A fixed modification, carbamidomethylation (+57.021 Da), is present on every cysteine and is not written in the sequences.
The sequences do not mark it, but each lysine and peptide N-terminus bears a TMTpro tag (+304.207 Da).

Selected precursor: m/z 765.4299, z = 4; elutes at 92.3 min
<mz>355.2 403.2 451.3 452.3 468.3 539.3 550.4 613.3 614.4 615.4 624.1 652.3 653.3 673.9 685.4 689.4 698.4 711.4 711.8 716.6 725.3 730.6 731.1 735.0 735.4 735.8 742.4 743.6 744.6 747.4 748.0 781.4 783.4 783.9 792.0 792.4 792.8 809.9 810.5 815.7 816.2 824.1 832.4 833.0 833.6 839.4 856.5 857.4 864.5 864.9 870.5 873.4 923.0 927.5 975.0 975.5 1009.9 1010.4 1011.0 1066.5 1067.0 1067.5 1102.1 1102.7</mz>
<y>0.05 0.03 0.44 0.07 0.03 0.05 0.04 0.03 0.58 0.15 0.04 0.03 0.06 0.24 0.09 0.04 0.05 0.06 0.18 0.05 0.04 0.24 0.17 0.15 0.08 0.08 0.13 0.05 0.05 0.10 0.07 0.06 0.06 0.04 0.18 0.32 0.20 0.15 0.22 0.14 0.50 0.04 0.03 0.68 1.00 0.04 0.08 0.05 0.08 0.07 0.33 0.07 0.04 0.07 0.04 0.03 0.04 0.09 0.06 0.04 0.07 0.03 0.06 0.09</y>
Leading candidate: GPLLIVSGSHDNAVPWALANGAYK - 0.90
Matched intensity: 34%
Cleavages seen: 8 of 23
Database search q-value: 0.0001
Protein: AB hydrolase-1 domain-containing protein (KY5_7690c, A0A291QMC4)
Position in protein: 212-235
Protein's organism: Streptomyces formicae
Peak identities:
* 451.3 = y1
* 614.4 = y2
* 742.4 = y4
* 856.5 = y5
* 927.5 = y6
* 792.4 = y20+++
* 833.0 = b14++
* 1010.4 = b17++
* 1102.1 = b19++
* 839.4 = y5-NH3
* 685.4 = y3 or b4
* 452.3 = y1 iso1
* 615.4 = y2 iso1
* 743.6 = y4 iso1
* 857.4 = y5 iso1

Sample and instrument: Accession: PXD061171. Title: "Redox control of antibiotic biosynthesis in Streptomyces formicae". Material from Streptomyces formicae was analysed. Sample conditions: material: whole-cell biomass; medium: SFM agar; time: 5 days growth. Enzyme used for proteolysis: trypsin. The measurements used Orbitrap Eclipse as the mass spectrometer and CID for fragmentation. Low-resolution MS/MS; allow 0.5 m/z on fragment masses.